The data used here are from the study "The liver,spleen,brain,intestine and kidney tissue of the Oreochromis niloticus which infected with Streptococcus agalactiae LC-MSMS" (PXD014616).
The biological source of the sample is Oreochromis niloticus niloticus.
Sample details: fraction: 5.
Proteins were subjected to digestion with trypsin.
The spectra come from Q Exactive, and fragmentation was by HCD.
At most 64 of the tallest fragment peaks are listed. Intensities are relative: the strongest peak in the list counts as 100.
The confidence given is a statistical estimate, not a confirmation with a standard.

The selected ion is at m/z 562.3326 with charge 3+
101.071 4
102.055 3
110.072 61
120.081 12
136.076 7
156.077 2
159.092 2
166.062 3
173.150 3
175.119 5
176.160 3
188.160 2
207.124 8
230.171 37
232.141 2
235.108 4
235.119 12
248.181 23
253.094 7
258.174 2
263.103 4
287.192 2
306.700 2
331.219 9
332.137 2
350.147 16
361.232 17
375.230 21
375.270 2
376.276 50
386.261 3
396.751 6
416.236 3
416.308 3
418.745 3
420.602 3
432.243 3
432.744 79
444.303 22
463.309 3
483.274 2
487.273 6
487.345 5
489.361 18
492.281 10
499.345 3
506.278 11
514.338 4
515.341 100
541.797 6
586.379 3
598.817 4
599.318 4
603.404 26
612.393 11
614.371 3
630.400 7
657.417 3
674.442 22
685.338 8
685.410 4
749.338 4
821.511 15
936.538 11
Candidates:
* (tmt)-TLAPHDFANIK(tmt): secure, 99%
Mods: a TMT 6/10/11-plex tag on the N-terminus and a TMT 6/10/11-plex tag on K11
Matched intensity: 78%
From protein: Coatomer subunit beta (COPB1, I3JFS7)
Location: 776-786
Measured neutral mass: 1683.976 Da
Residues the ladder does not order: none
Interpreted peaks:
110.07: immonium H
120.08: immonium F
207.12: int(PH-28)
230.17: cleaved tag
235.11: int(DF-28)
235.12: int(PH)
253.09: int(HD)
263.10: int(DF)
331.22: b1
350.15: int(PHD)
375.23: b5(2+)
376.28: y1
416.31: a2
432.74: b6(2+)
444.30: b2
487.35: a3
489.36: y2
506.28: b7(2+)
515.34: b3
541.80: b8(2+)
586.38: y3-17
598.82: b9(2+)
599.32: b9(2+) iso1
603.40: y3
612.39: b4
657.42: y4-17
674.44: y4
821.51: y5
936.54: y6